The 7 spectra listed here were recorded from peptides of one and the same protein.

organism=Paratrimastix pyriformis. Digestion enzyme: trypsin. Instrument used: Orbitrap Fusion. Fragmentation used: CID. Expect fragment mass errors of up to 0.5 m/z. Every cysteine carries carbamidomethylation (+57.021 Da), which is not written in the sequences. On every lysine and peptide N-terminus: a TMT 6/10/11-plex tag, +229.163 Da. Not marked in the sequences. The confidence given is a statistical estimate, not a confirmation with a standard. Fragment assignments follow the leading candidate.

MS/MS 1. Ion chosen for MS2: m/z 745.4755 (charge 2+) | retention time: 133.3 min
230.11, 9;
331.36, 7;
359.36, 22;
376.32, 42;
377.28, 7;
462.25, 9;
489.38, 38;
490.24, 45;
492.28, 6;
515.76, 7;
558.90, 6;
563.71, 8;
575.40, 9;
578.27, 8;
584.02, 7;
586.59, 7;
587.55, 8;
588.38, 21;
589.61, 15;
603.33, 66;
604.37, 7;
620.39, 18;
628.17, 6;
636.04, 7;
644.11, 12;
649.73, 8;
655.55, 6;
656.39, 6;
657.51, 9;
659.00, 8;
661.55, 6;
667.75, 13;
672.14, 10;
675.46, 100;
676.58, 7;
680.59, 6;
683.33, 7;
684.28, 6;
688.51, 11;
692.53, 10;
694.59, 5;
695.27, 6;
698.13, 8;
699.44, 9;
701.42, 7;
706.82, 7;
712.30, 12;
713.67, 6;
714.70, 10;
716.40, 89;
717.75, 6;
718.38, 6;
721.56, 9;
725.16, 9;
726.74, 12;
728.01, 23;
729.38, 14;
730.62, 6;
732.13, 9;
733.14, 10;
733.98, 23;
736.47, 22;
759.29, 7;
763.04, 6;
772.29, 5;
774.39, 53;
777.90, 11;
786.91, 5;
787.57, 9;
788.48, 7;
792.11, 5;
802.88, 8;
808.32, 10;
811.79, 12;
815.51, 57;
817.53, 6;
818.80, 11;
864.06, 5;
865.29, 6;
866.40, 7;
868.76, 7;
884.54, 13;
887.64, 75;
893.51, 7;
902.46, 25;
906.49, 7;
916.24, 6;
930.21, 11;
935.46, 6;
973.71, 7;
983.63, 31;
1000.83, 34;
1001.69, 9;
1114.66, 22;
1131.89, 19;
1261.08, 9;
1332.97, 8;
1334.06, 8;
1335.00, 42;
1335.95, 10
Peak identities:
a1	331.36
b1	359.36
y1	376.32
y1 M+1	377.28
a2	462.25
y2	489.38
b2	490.24
a3	575.40
y3	588.38
b3	603.33
b3 M+1	604.37
y4	675.46
y4 M+1	676.58
b4	716.40
precursor-H2O²⁺	736.47
y5	774.39
b5	815.51
b6-H2O	884.54
y6	887.64
b6	902.46
b7-H2O or y7-NH3	983.63
y7	1000.83
y7 M+1	1001.69
b8	1114.66
First choice: EMILVSVLK
Match probability: 99%

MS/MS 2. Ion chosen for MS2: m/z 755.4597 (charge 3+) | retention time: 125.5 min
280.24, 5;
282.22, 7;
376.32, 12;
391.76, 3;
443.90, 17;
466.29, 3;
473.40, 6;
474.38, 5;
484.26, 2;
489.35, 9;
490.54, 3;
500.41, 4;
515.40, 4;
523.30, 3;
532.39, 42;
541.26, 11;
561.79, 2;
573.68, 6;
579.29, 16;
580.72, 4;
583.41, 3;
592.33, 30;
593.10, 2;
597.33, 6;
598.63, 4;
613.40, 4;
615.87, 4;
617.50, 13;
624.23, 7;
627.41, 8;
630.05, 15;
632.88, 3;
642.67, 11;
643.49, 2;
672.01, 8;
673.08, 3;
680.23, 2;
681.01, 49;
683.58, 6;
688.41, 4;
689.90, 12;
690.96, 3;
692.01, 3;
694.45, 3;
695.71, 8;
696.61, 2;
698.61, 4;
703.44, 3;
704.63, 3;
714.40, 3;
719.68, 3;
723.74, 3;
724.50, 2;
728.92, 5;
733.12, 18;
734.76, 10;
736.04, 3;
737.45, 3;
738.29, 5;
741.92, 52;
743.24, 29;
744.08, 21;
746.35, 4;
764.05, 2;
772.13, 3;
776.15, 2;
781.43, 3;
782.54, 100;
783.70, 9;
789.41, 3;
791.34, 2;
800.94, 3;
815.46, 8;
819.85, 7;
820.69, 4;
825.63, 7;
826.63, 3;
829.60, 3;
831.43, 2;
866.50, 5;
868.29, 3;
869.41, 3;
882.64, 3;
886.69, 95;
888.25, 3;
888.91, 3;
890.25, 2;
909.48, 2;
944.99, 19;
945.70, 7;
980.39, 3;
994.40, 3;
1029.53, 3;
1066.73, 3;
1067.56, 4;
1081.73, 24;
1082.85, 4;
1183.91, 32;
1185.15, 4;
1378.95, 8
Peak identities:
y1	376.32
y6²⁺	443.90
y2	489.35
y2 M+1	490.54
b3	515.40
b9-H2O²⁺	532.39
b9²⁺	541.26
y9²⁺	592.33
y3	617.50
y10²⁺	642.67
b12-H2O²⁺	681.01
b5	683.58
y4	688.41
b12²⁺	689.90
y12-H2O²⁺	733.12
y12²⁺	741.92
b6	782.54
b6 M+1	783.70
y6	886.69
b17²⁺	944.99
b9	1081.73
b9 M+1	1082.85
y9	1183.91
b12	1378.95
First choice: LTAPAVPTTPSLPTAQLK
Match probability: 99%

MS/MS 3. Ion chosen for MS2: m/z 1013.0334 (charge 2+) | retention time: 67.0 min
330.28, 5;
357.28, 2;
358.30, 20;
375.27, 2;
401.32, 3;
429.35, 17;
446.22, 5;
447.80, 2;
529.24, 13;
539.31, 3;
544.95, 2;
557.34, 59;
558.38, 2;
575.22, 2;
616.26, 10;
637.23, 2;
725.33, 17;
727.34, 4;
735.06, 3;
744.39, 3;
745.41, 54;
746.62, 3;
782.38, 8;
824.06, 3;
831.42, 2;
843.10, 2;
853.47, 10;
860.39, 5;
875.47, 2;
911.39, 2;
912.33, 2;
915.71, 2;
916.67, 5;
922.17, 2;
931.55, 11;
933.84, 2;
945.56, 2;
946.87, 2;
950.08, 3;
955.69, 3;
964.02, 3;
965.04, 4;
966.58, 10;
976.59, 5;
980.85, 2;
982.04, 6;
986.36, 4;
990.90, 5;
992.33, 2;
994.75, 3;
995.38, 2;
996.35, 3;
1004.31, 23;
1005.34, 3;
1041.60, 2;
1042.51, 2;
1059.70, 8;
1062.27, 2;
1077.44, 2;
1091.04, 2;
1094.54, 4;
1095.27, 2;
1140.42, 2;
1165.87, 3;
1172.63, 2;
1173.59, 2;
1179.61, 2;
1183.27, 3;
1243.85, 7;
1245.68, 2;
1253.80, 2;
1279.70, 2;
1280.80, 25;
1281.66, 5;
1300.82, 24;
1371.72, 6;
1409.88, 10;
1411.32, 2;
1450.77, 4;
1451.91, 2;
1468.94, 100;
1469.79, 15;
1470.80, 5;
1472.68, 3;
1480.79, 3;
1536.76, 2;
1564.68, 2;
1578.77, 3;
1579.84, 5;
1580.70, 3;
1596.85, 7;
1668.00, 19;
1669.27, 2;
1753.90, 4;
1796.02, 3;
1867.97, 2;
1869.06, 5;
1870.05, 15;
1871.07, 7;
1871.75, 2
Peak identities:
a1	330.28
b1	358.30
a2	401.32
b2	429.35
a3	529.24
b3-H2O	539.31
b3	557.34
b3 M+1	558.38
y6	616.26
b5	725.33
y7-H2O	727.34
y15²⁺	735.06
y7	745.41
b6	782.38
b7	853.47
y8	860.39
y9	931.55
b8	966.58
precursor-H2O²⁺	1004.31
y10-NH3	1042.51
y10	1059.70
b9	1094.54
b10	1165.87
y12	1243.85
b11	1280.80
b11 M+1	1281.66
y13	1300.82
y14	1371.72
b12	1409.88
y15-H2O	1450.77
y15	1468.94
y15 M+1	1469.79
b13	1480.79
y16-H2O	1578.77
y16-NH3	1579.84
y16-NH3 M+1	1580.70
y16	1596.85
y17	1668.00
b16	1753.90
First choice: QAQPAGALQADEATTAPR
Match probability: 99%

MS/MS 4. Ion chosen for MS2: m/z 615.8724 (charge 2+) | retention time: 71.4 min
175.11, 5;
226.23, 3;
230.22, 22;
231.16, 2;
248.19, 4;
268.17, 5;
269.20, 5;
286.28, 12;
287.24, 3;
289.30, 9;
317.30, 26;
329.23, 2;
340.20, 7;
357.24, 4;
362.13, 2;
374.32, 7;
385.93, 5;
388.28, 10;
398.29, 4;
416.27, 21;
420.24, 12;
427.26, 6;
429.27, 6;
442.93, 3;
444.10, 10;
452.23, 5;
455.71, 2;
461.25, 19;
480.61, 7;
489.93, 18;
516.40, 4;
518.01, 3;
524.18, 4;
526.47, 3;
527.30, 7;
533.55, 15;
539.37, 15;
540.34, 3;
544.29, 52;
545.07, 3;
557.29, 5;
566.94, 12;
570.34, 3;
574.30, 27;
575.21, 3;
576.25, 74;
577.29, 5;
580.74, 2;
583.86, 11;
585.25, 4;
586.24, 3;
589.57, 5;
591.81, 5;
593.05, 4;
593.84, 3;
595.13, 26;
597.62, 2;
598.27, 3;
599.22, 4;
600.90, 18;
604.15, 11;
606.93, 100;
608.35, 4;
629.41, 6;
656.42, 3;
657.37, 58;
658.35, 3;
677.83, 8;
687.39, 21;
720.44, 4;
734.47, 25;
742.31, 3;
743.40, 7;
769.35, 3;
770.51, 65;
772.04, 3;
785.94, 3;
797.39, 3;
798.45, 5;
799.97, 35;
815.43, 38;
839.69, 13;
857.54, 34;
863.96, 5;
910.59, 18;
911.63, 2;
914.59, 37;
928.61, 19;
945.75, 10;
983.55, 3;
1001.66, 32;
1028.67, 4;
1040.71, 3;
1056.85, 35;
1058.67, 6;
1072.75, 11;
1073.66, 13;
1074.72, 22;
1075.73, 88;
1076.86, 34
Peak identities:
y1	175.11
a1	289.30
b1	317.30
y3-NH3	357.24
y3	374.32
a2	388.28
b2-H2O	398.29
b2	416.27
y4	461.25
a3	516.40
b3-NH3	527.30
b3	544.29
y5-NH3	557.29
y5	574.30
y5 M+1	575.21
precursor-H2O²⁺	606.93
a4	629.41
b4	657.37
b4 M+1	658.35
y6	687.39
b5	770.51
y7-H2O	797.39
y7-NH3	798.45
y7	815.43
b6	857.54
b7-H2O	910.59
y8	914.59
b7	928.61
a8	1028.67
First choice: SVQILSAQR
Match probability: 99%

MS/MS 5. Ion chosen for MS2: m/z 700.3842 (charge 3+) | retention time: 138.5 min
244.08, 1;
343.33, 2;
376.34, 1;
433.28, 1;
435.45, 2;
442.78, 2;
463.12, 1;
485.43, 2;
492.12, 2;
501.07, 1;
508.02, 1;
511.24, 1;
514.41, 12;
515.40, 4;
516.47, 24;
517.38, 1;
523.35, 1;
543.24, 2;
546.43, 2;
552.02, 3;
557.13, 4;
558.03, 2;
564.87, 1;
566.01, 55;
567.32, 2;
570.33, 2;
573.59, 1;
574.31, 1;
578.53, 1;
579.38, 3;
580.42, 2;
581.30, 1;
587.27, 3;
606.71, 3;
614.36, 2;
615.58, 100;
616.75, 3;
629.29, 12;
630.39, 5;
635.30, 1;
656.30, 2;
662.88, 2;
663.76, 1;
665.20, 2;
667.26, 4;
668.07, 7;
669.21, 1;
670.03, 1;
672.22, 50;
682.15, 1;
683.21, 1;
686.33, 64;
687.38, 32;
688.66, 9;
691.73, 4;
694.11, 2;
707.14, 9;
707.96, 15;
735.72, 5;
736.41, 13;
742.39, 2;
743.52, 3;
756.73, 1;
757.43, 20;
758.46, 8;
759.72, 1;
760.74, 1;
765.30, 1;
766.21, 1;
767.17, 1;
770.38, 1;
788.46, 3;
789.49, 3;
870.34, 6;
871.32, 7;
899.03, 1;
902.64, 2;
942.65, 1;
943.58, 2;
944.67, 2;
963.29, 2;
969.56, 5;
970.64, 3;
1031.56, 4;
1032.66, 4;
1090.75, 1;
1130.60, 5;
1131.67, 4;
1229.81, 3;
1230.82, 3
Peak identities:
y4	514.41
y4 M+1	515.40
b7²⁺	516.47
b8²⁺	566.01
b9²⁺	615.58
y5	629.29
y5 M+1	630.39
y12²⁺	656.30
b10-H2O²⁺	662.88
b10²⁺	672.22
y6	686.33
y13²⁺	707.14
b12²⁺	736.41
y7	757.43
y7 M+1	758.46
b5	788.46
y9	969.56
y9 M+1	970.64
b7	1031.56
b8	1130.60
b8 M+1	1131.67
b9	1229.81
First choice: LACITNEVVLAGDPLER
Match probability: 99%

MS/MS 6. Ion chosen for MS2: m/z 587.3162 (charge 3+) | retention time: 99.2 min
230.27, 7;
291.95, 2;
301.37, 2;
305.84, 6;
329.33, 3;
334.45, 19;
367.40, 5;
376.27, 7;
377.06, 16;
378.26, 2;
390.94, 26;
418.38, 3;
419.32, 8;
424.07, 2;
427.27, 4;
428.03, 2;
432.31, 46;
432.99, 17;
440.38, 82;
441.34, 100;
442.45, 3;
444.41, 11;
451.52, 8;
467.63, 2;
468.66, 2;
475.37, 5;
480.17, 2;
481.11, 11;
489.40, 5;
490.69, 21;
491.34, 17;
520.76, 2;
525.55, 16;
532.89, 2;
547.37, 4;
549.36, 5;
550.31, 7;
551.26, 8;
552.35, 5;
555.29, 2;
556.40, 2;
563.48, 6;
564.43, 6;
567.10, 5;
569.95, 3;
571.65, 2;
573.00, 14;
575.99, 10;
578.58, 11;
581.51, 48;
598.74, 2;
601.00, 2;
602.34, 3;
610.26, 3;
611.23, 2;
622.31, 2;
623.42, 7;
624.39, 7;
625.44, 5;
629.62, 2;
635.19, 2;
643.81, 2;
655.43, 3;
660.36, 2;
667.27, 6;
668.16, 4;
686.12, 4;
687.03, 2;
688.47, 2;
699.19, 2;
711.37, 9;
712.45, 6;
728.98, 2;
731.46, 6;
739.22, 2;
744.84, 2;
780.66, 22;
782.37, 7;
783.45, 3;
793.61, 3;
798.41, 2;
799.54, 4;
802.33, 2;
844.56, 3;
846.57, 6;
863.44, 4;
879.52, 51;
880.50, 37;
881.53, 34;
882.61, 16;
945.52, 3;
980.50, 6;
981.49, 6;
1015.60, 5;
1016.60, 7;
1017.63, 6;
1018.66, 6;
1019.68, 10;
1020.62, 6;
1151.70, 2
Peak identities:
b4²⁺	334.45
b1	367.40
b5²⁺	390.94
b6-H2O²⁺	432.31
y7²⁺	440.38
b6²⁺	441.34
y3	451.52
y8²⁺	490.69
b8²⁺	525.55
y10²⁺	575.99
precursor-H2O³⁺	581.51
b3	610.26
b10²⁺	655.43
b4	667.27
y5	711.37
b5	780.66
y6	782.37
y6 M+1	783.45
b12²⁺	793.61
y7	879.52
y8	980.50
First choice: HNEGLTPAFIFER
Match probability: 99%

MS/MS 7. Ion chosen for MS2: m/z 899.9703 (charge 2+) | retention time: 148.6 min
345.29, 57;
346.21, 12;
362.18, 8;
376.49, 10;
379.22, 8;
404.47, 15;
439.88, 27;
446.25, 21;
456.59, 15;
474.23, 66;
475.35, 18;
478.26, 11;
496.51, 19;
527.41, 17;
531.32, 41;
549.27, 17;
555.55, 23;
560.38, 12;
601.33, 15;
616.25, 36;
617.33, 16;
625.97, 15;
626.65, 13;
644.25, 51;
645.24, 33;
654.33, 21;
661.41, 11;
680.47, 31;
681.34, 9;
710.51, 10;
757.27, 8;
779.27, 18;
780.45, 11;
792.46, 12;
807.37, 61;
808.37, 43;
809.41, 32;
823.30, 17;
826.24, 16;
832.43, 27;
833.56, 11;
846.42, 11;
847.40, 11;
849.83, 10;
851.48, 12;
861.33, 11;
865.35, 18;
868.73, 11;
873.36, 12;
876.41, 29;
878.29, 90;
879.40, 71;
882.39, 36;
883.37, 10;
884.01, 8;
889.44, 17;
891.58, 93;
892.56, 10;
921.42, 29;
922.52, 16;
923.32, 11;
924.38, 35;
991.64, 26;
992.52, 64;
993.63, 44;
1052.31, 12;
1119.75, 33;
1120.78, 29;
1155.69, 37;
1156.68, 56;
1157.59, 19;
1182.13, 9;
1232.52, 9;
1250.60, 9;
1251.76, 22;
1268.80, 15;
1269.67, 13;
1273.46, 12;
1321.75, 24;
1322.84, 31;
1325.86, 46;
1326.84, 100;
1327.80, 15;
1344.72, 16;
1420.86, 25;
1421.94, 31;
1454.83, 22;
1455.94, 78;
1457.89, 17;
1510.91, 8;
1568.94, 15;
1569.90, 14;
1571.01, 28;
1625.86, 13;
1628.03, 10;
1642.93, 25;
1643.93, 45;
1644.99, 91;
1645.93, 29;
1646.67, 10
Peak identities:
b1	345.29
y3-NH3	362.18
y3	379.22
a2	446.25
b2	474.23
b2 M+1	475.35
y4	478.26
b3	531.32
y5	549.27
b4	644.25
y6	680.47
y6 M+1	681.34
b5	807.37
b6	878.29
y8	921.42
y8 M+1	922.52
b7	991.64
y9	992.52
y9 M+1	993.63
b8	1119.75
b8 M+1	1120.78
y10	1155.69
b9	1250.60
y11	1268.80
y11 M+1	1269.67
b10	1321.75
y12	1325.86
b11	1420.86
y13	1454.83
First choice: DEGLYALQMAVFGR
Match probability: 99%

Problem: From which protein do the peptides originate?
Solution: Auxin transport protein BIG (PAPYR_8637, A0ABQ8UET3).